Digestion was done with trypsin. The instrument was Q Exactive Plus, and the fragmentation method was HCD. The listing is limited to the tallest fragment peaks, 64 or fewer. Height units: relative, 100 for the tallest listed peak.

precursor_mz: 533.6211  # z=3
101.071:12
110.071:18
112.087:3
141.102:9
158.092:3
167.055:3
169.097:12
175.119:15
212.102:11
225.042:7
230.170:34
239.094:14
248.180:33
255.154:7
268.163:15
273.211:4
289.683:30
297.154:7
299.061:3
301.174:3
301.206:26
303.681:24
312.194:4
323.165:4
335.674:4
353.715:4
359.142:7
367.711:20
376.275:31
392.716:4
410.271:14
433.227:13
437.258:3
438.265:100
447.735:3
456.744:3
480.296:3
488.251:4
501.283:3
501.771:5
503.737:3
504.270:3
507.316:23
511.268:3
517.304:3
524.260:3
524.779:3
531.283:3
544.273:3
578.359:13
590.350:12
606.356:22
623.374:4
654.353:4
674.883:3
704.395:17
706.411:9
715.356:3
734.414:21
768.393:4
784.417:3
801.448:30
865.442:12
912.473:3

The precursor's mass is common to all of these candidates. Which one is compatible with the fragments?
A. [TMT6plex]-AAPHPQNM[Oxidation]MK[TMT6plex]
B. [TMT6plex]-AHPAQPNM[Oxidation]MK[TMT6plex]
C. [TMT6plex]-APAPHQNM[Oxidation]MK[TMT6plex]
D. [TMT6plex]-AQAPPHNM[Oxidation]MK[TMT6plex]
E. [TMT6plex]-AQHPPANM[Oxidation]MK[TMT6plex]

Choice B, [TMT6plex]-AHPAQPNM[Oxidation]MK[TMT6plex]. b and y ions that find a matching peak: 7 for A, 13 for B, 5 for C, 5 for D and 5 for E.

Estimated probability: 0.95
Fragment assignments: {"376.275": "y1", "507.316": "y2", "654.353": "y3", "768.393": "y4", "865.442": "y5", "433.227": "y5++", "301.206": "b1", "438.265": "b2", "268.163": "b3++", "606.356": "b4", "303.681": "b4++", "734.414": "b5", "367.711": "b5++", "590.350": "y3-CH4SO", "704.395": "y4-CH4SO", "801.448": "y5-CH4SO", "524.260": "y7-NH3++", "517.304": "b3-H2O", "273.211": "a1", "410.271": "a2", "578.359": "a4", "141.102": "PA-CO internal", "169.097": "PA internal", "212.102": "PN internal", "297.154": "PAQ internal", "101.071": "imm(Q)", "110.071": "imm(H)", "230.170": "cleaved tag"}